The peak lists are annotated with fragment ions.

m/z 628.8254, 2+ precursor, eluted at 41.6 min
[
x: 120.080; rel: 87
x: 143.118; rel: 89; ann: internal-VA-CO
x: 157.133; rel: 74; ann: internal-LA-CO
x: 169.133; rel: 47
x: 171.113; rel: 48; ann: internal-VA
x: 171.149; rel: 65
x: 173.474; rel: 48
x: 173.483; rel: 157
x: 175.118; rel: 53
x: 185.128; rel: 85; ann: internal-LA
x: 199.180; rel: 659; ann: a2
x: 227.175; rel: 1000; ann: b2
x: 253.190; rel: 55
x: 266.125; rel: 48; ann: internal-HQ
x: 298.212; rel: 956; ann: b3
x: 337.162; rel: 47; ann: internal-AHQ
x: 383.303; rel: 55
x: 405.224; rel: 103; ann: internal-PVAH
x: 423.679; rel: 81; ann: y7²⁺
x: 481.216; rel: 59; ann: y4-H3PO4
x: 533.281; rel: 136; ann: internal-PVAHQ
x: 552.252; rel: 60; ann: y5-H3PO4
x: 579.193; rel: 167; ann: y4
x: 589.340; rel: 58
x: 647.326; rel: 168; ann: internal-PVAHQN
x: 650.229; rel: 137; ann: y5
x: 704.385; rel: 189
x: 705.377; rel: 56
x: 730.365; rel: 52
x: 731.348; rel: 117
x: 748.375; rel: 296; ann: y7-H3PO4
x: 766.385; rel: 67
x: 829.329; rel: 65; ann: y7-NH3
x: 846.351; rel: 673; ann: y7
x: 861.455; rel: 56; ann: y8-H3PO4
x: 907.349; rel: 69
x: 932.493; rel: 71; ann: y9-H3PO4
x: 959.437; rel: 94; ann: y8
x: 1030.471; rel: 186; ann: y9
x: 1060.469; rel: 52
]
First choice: LLALPVAHQNT(ph) (confidence 99%)
Modifications: phosphorylation on T11
Chemical formula: C53H90N15O18P
Calculated monoisotopic mass: 1255.6326 Da
Precursor mass error: +2.9 ppm
Intensity explained: 81%
Bond coverage: 5 of 10
Protein match: Acyl-CoA thioesterase (K1I37_16425, T0CKQ9)
Protein positions: 135-145
Precursor neutral mass: 1255.636 Da
Order not fixed by the main ion series: P5-V6, H8-T11

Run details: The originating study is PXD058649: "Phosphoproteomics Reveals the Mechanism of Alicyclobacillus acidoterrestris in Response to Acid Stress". organism=Alicyclobacillus acidoterrestris. Digestion enzyme: trypsin. Fragmentation by HCD; spectra measured on Q Exactive HF.